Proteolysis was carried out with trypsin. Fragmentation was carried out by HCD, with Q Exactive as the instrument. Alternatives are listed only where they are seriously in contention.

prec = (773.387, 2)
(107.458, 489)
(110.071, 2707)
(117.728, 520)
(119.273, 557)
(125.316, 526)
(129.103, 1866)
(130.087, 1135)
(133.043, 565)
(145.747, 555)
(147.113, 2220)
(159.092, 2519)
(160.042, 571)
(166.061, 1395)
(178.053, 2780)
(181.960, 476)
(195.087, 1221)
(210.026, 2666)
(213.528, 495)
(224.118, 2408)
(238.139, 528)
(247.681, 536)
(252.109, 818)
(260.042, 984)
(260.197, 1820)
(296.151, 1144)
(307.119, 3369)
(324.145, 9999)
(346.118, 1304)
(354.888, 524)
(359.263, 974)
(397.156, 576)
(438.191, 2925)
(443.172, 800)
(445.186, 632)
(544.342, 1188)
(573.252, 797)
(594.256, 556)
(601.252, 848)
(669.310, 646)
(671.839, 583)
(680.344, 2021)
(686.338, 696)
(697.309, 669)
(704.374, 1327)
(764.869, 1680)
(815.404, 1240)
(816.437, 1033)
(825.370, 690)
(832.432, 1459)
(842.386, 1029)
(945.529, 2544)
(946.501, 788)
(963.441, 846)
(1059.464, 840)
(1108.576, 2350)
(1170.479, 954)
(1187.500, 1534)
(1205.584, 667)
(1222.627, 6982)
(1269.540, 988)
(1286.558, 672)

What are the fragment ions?
147.11 = y1 | 260.20 = y2 | 359.26 = y3 | 544.34 = y5 | 704.37 = y6 | 832.43 = y7 | 945.53 = y8 | 1108.58 = y9 | 1222.63 = y10 | 680.34 = y11 2+ | 324.15 = b2 | 438.19 = b3 | 601.25 = b4 | 842.39 = b6 | 1059.46 = b8 | 1187.50 = b9 | 594.26 = b9 2+ | 1286.56 = b10 | 129.10 = y1-H2O | 130.09 = y1-NH3 | 815.40 = y7-NH3 | 1205.58 = y10-NH3 | 671.84 = y11-NH3 2+ | 697.31 = b5-NH3 | 825.37 = b6-NH3 | 1170.48 = b9-NH3 | 1269.54 = b10-NH3 | 296.15 = a2 | 573.25 = a4 | 764.87 = prec-NH3 2+ | 252.11 = internal HN | 346.12 = internal QC[+57.0215]G | 445.19 = internal C[+57.0215]GQV | 110.07 = Imm-H | 133.04 = Imm-C(cam) | 159.09 = Imm-W

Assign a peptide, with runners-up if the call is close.
WHNYLQC[+57.0215]GQVIK (confidence 0.99)

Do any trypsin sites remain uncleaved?
No.

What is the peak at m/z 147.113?
The signal at m/z 147.113 corresponds to y1, namely the last residue (K), charge 1+.

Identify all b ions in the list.
b2, b3, b4, b6, b8, b9 and b10.